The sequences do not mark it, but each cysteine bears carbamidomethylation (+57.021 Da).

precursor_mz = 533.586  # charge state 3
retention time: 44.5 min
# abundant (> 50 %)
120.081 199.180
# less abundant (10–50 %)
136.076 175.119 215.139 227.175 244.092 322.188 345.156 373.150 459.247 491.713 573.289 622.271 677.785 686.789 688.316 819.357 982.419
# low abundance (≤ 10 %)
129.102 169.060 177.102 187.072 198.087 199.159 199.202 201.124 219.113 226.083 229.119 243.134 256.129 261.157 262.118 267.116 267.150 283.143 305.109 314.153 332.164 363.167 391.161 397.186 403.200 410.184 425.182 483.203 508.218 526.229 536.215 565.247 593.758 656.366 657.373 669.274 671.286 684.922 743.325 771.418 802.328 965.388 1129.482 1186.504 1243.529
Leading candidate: LLEGGFYMDNHFR
How sure: confident, 99%
PTMs: none; Molecular formula: C73H103N19O20S; Theoretical neutral mass: 1597.7347 Da; Cleavages seen: 12 of 12; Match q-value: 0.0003; Protein: Glucose-6-phosphate isomerase (PSYICH_LOCUS11552, A0A9P0D3Q4); Position in protein: 299-311; Organism: Psylliodes chrysocephalus; Measured neutral mass: 1597.736 Da; Order not shown by the fragments: none
Peak annotations: y1 (175.119), y2 (322.188), y3 (459.247), y4 (573.289), y5 (688.316), y6 (819.357), y6^2 (410.184), y7 (982.419), y7^2 (491.713), y8 (1129.482), y8^2 (565.247), y9 (1186.504), y9^2 (593.758), y10 (1243.529), y10^2 (622.271), y11^2 (686.789), y12^2 (743.325), b2 (227.175), y5-NH3 (671.286), y6-NH3 (802.328), y7-NH3 (965.388), y7-NH3^2 (483.203), y11-H2O^2 (677.785), a2 (199.180), internal-EG-H2O (169.060), internal-EG (187.072), internal-LE-CO (215.139), internal-EGG-H2O (226.083), internal-LE (243.134), internal-EGG (244.092), internal-GGF (262.118), internal-EGGF (391.161), internal-GGFY (425.182), immonium F (120.081), immonium Y (136.076)

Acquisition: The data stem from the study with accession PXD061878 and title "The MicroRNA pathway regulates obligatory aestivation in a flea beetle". The sample was obtained from Psylliodes chrysocephalus. Recorded for this sample: material: whole body, adult females (pool of 4). Proteolysis: trypsin. The fragmentation method was HCD, and the measurements were made on Q Exactive.